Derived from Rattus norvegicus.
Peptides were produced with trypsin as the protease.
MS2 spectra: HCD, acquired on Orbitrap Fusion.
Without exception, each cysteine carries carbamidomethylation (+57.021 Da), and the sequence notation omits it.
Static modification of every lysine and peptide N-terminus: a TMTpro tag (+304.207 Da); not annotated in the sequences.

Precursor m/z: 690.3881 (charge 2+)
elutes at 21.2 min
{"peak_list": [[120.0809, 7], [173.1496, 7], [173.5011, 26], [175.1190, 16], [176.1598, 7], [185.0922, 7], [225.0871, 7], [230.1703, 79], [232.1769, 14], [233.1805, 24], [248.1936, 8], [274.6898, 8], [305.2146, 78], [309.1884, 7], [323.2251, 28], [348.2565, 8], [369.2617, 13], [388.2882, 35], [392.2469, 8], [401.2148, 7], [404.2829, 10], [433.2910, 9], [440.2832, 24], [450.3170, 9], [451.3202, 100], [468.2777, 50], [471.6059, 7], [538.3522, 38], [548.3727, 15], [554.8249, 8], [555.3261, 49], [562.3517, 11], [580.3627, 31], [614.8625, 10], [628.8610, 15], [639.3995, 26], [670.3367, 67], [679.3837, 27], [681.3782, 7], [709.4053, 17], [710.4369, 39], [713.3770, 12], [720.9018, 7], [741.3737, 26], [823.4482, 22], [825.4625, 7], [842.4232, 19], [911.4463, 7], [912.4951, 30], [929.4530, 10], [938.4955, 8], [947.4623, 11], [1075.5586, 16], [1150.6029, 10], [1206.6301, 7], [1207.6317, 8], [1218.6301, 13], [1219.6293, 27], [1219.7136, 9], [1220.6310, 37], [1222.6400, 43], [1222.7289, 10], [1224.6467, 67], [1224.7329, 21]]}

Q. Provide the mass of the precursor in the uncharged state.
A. The value is 1378.762 Da, the product of (m/z − 1.00728) and 2.

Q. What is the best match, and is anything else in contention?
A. YSDATSK, probability 99%

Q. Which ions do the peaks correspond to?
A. 451.3202 = y(1) +K, 538.3522 = y(2) +S, 639.3995 = y(3) +T, 710.4369 = y(4) +A, 825.4625 = y(5) +D, 912.4951 = y(6) +S, 468.2777 = b(1) +Y, 670.3367 = b(3) +SD, 741.3737 = b(4) +A, 842.4232 = b(5) +T, 929.4530 = b(6) +S, 911.4463 = b(6)-H2O, 440.2832 = a(1), 713.3770 = a(4), 681.3782 = prec-H2O++, 305.2146 = intact tag

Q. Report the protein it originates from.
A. Tax1-binding protein 1 homolog (Tax1bp1, Q66HA4), residues 224 to 230.